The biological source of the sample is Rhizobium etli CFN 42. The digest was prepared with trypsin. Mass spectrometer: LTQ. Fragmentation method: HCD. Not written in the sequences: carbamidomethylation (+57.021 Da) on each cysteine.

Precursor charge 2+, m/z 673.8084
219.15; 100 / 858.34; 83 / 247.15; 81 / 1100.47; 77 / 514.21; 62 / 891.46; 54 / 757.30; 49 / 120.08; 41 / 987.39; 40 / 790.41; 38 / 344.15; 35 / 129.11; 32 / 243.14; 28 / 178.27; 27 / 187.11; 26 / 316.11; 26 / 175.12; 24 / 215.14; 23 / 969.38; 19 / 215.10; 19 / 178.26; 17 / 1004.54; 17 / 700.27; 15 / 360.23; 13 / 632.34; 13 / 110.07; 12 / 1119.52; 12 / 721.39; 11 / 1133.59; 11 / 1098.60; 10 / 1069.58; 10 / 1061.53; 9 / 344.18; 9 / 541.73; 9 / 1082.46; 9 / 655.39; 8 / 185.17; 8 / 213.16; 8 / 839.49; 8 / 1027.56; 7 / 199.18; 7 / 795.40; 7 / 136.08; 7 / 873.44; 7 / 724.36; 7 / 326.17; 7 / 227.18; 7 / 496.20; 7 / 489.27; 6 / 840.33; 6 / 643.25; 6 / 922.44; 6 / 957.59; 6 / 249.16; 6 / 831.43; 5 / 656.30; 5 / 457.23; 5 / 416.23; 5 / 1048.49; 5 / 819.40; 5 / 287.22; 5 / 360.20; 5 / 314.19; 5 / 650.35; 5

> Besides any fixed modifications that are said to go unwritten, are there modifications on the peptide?
No.

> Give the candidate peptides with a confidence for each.
FVLETGGEPTHC
Confidence: 99%

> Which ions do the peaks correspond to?
110.07: immonium H | 120.08: immonium F | 185.17: internal-VL-CO | 213.16: internal-VL | 215.14: internal-LE-CO | 219.15: a2 | 243.14: internal-LE | 247.15: b2 | 316.11: y2 | 326.17: internal-LET-H2O | 344.18: internal-LET | 360.23: b3 | 489.27: b4 | 496.20: y4-H2O | 514.21: y4 | 541.73: y10-H2O++ | 643.25: y5 | 700.27: y6 | 757.30: y7 | 840.33: y8-H2O | 858.34: y8 | 969.38: y9-H2O | 987.39: y9 | 1082.46: y10-H2O | 1100.47: y10

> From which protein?
Nitrogenase molybdenum-iron protein beta chain (RHE_PD00306, Q8KH56), residues 397 to 408; it is shared, with other genes numbering 1.

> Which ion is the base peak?
The peak at m/z 219.15 comes from a2, that is, the first 2 residues (FV), charge 1+, minus CO.

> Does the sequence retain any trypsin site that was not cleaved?
No missed cleavages.